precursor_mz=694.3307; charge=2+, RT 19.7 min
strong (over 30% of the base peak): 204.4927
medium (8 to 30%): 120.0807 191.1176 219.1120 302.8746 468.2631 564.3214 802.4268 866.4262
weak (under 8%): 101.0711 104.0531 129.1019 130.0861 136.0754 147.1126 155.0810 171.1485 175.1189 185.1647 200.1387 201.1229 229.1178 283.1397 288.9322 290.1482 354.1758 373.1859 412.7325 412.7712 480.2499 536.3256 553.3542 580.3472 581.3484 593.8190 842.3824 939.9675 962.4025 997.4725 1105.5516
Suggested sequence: AFATMGETVM[+15.9949]SVK 0.99
Modified residues: oxidation on M10; Precursor error: -3.9 ppm; Bond coverage: 6 of 12; Protein match: tRNA selenocysteine 1-associated protein 1 (Trnau1ap, Q80VC6); Protein positions: 22-34
Matched peaks:
mz,ion
147.1126,y1
480.2499,y4
866.4262,y8
997.4725,y9
219.1120,b2
290.1482,b3
129.1019,y1-H2O
130.0861,y1-NH3
802.4268,y8-CH4SO
1105.5516,y11-CH4SO
373.1859,b4-H2O
191.1176,a2
104.0531,immonium M
120.0807,immonium F

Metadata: Species sampled: Mus musculus. Recorded for this sample: genotype: wild type; treatment: IgG control pull-down. Proteolysis was carried out with trypsin. MS2 spectra: HCD, acquired on Q Exactive.